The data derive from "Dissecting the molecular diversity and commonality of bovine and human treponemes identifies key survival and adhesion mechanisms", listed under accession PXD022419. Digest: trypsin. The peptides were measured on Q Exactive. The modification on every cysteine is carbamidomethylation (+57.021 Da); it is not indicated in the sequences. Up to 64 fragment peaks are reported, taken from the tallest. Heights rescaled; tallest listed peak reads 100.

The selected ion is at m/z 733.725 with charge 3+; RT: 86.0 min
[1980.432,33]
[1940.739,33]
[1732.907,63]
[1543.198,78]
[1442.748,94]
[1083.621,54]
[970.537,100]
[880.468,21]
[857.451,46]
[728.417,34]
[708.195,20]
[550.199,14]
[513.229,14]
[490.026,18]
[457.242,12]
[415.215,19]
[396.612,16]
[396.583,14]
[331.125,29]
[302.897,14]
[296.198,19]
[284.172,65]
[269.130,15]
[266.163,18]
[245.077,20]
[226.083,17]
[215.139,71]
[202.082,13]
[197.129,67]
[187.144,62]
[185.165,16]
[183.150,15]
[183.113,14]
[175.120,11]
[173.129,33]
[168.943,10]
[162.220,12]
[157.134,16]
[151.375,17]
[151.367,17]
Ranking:
#1 ITVSNELTEEIIESLLMHK (strong)
PTMs: none; Molecular formula: C96H163N23O33S; Intensity explained: 55%; Cleavages seen: 8 of 18; Source protein: Nicotinate phosphoribosyltransferase (pncB, A0A0B7H075); Measured neutral mass: 2198.153 Da; Order taken from the database: I1-T2, V3-L7, T8-E10, S14-L16, H18-K19
Fragment ions:
- 187.144: a2
- 197.129: b2-H2O
- 202.082: internal SN
- 215.139: b2
- 266.163: y2-H2O
- 284.172: y2
- 296.198: b3-H2O
- 331.125: internal SNE
- 415.215: y3
- 728.417: y6
- 857.451: y7
- 970.537: y8
- 1083.621: y9
- 1442.748: y12